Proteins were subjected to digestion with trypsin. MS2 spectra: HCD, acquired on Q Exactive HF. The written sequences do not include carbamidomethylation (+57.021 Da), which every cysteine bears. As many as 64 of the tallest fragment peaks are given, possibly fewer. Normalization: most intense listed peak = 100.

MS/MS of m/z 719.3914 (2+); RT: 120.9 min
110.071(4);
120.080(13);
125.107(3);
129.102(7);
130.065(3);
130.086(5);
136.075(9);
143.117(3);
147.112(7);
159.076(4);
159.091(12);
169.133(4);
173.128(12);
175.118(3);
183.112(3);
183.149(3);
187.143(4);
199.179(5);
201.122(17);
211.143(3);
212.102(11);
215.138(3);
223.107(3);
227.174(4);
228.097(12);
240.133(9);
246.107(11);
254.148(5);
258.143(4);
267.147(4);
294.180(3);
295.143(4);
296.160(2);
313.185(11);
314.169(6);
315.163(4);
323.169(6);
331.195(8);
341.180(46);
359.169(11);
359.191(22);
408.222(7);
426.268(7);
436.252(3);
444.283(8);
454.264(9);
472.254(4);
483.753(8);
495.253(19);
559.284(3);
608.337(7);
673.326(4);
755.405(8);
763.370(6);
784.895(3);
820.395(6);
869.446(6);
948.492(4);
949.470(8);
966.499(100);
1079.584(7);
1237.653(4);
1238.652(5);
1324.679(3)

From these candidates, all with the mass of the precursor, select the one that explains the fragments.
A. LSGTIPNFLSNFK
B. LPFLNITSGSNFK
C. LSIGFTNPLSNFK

LSGTIPNFLSNFK, candidate A. Matching the b and y ions to the spectrum gives 15 for A, 6 for B and 8 for C.

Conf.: 99%
Interpreted peaks:
966.499: y8
341.180: b4-H2O
359.191: b4
495.253: y4
201.122: b2
120.080: imm F
228.097: internal-SGT-H2O
173.128: a2
212.102: internal-PN
246.107: internal-SGT
359.169: internal-PNF
240.133: b3-H2O
454.264: b5-H2O
331.195: a4
949.470: y8-NH3
755.405: y6
483.753: y8++
129.102: y1-H2O
608.337: y5
1079.584: y9
147.112: y1
408.222: y3
869.446: y7
130.086: y1-NH3
1238.652: y11 iso1
1237.653: y11
187.143: internal-TI-CO
673.326: internal-PNFLSN
258.143: b3
159.076: internal-GT
472.254: internal-IPNF
315.163: internal-LSN
948.492: y8-H2O
294.180: y2
183.112: b2-H2O
215.138: internal-TI
183.149: internal-IP-CO
1324.679: y12
211.143: internal-IP
559.284: internal-PNFLS